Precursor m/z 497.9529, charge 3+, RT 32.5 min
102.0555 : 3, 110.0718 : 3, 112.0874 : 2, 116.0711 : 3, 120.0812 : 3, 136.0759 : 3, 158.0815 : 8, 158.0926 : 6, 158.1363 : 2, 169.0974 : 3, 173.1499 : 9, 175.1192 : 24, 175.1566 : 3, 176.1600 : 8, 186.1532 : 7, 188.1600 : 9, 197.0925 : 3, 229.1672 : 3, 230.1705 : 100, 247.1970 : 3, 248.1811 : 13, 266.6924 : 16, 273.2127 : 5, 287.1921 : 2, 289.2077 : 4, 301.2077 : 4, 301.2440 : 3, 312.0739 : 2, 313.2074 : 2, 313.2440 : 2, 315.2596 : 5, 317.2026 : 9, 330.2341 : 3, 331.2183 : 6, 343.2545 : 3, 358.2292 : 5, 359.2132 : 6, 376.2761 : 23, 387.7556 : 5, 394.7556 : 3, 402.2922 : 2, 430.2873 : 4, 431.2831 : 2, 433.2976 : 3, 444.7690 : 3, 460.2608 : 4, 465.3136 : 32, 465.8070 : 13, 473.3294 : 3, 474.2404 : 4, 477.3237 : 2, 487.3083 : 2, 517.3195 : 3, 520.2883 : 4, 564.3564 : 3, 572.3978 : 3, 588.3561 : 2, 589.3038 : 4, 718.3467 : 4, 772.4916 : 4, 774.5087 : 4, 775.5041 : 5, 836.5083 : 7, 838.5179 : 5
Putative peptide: (+229.16)-TEEELEK(+229.16)R - 0.99
Modifications: a TMT 6/10/11-plex tag on the N-terminus and a TMT 6/10/11-plex tag on K7
Theoretical neutral mass: 1490.8346 Da
Intensity explained: 39%
Bond coverage: 6 of 7
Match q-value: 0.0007
Protein: Uncharacterized protein (EMIHUDRAFT_198889, R1B6N4)
Position in protein: 162-169
Neutral mass: 1490.837 Da
Peak identities: 230.1705 is tag ion; 175.1192 is y1+; 266.6924 is y2++; 158.0926 is y1-NH3+; 331.2183 is b1+; 387.7556 is y4++; 589.3038 is b3+; 460.2608 is b2+; 774.5087 is y4+; 718.3467 is b4+; 102.0555 is imm(E); 112.0874 is imm(R-NH3)

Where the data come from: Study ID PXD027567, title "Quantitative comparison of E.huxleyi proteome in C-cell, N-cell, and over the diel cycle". Sample origin: Emiliania huxleyi. Peptides were generated by digestion with trypsin. Measured on Q Exactive HF (HCD).